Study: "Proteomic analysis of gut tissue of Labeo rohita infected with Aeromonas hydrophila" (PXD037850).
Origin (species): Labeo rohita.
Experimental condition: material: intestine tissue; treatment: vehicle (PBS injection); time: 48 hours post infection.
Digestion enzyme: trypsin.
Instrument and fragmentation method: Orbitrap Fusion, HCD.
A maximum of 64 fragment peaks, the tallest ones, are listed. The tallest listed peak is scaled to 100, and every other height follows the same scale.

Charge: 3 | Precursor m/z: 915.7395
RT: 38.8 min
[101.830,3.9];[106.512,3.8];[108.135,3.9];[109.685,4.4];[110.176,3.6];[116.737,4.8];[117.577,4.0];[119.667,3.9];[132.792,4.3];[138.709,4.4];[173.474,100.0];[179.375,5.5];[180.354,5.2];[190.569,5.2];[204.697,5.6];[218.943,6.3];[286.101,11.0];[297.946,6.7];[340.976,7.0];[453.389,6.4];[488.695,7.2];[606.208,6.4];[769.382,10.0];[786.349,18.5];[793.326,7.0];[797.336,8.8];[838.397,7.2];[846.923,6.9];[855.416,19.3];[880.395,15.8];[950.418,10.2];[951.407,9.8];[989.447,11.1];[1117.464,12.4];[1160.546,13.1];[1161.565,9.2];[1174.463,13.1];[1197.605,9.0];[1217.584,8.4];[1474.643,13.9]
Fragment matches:
786.35  y14 2+
793.33  b15 2+
950.42  y8
1117.46  b10
1160.55  y10
1174.46  b11
1217.58  y11
1474.64  y13
First choice: KGGDKEEEDEGPPC[Carbamidomethyl]GPIAC[Carbamidomethyl]NETVEK
Probability: 90%
PTMs: carbamidomethylation on C14 and carbamidomethylation on C19
Calculated mass: 2744.1905 Da
Precursor mass error: +2.2 ppm
Explained intensity: 23%
Cleavages seen: 6 of 24
Observed mass: 2744.197 Da
Order taken from the database: K1-E10, P13-C14, P16-I17, A18-K25